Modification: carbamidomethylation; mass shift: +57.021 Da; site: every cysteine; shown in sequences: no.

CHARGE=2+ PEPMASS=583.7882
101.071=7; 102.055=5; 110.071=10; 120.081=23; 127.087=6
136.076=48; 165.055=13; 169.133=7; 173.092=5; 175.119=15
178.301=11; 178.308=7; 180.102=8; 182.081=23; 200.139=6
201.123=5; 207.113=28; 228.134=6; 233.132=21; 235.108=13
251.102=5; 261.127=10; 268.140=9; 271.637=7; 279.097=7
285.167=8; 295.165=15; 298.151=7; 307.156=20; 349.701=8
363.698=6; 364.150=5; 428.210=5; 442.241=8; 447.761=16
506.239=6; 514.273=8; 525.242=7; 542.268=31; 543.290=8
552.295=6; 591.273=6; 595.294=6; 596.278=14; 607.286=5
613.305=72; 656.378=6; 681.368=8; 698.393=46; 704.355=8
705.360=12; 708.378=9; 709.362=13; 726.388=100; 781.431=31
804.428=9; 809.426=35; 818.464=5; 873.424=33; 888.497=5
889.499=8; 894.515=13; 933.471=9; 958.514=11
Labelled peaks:
ion	m/z
imm E	102.06
imm F	120.08
y1	175.12
a2	207.11
b2	235.11
b3	364.15
y5	591.27
y6	704.36
Sequence: SFEVIEESAR (75%)
Precursor neutral mass: 1165.562 Da

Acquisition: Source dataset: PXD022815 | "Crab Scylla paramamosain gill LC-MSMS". The sample comes from Scylla paramamosain. Digestion protease: trypsin. The instrument was Orbitrap Fusion Lumos, and the fragmentation method was HCD.